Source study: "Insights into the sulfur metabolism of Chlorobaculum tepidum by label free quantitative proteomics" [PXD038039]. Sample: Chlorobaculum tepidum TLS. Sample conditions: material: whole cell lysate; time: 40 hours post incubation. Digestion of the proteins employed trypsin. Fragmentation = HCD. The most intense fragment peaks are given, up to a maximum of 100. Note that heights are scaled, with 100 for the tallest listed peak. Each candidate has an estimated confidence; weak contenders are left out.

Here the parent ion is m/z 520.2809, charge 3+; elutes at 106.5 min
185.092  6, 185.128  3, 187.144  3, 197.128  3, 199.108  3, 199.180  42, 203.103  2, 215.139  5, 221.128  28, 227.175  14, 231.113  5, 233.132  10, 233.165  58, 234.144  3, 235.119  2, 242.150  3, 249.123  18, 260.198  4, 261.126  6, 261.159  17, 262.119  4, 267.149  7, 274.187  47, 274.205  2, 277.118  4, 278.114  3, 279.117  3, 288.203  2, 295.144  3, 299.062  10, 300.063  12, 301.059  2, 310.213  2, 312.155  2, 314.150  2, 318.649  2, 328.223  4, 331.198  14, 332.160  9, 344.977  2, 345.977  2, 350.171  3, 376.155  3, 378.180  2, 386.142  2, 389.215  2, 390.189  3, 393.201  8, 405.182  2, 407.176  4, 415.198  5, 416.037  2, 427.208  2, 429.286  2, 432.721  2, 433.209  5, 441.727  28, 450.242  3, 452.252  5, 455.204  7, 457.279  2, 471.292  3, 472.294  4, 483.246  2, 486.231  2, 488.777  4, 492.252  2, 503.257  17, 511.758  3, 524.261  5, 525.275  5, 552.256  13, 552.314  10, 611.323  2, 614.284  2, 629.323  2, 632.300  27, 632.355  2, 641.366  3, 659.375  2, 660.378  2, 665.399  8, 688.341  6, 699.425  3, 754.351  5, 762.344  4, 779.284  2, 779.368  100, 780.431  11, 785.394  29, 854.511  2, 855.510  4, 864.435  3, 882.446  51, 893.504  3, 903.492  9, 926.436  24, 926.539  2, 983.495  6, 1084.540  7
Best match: LLTFTTPPYGHPSK (almost certain)
Formula: C74H111N17O20
Calculated monoisotopic mass: 1557.8191 Da
Mass error: +1.1 ppm
Bond coverage: 10 of 13
Protein's organism: Chlorobaculum tepidum
Marked peaks: a2 = 199.180; b2 = 227.175; y2 = 234.144; b3-H2O = 310.213; b3 = 328.223; y3 = 331.198; internal-TFT-H2O = 332.160; internal-TFT = 350.171; y7++ = 393.201; internal-PPYG = 415.198; y8-H2O++ = 432.721; y8-NH3++ = 433.209; y8++ = 441.727; y4-H2O = 450.242; internal-PYGH = 455.204; b4-H2O = 457.279; y9-H2O++ = 483.246; y9++ = 492.252; y5 = 525.275; internal-PPYGH = 552.256; b6-H2O = 659.375; y6 = 688.341; y7 = 785.394; y8-H2O = 864.435; y8 = 882.446; y9 = 983.495; y10 = 1084.540
Likely co-fragmented peptide: LFFENDVR (2+), giving b2 = 261.159; y2 = 274.187; y3 = 389.215; y4 = 503.257; y5 = 632.300; y6 = 779.368; y7 = 926.436